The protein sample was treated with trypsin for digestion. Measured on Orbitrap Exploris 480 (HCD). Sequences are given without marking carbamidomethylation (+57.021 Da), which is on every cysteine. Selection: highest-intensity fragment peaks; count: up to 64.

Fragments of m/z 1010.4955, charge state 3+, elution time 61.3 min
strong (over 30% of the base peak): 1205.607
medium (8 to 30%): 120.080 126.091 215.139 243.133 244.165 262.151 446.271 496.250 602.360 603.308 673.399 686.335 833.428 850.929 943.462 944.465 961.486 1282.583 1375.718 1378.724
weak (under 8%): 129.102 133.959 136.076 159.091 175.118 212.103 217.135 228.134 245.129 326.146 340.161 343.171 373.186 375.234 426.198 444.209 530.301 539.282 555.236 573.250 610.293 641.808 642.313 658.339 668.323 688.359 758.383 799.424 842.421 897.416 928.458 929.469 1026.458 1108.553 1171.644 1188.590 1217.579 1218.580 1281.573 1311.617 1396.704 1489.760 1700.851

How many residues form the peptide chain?
It contains 27 residues.

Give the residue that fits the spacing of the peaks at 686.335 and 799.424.
That is a gap of 113.089, so it matches leucine or isoleucine (L/I) (residue mass 113.084).

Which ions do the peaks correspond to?
imm. F (120.080); imm. K(ac)-NH3 (126.091); imm. W (159.091); y1 (175.118); internal NP (212.103); a2 (215.139); internal PF-CO (217.135); internal GGL (228.134); b2 (243.133); internal PF (245.129); y2 (262.151); internal NPN (326.146); internal PFQ (373.186); y3 (375.234); y4 (446.271); internal PNNK[Acetyl] (496.250); b6-H2O (555.236); b6 (573.250); y6 (602.360); y11²⁺ (603.308); a7 (658.339); b7-H2O (668.323); y7 (673.399); b7 (686.335); y12²⁺ (688.359); b8 (799.424); y8 (833.428); y15-NH3²⁺ (842.421); y15²⁺ (850.929); b9 (928.458); b9+i (929.469); y9-NH3 (944.465); y9 (961.486); y10 (1108.553); y11-NH3 (1188.590); y11 (1205.607); b12-H2O (1311.617); y12 (1375.718); y13 (1489.760); y15 (1700.851)

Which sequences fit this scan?
IESEGGLIETWNPNNK[Acetyl]PFQCAGVALSR
Conf.: high

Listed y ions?
y1, y2, y3, y4, y6, y7, y8, y9, y10, y11, y12, y13 and y15.

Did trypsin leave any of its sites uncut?
No, none.

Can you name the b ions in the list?
b2, b6, b7, b8 and b9.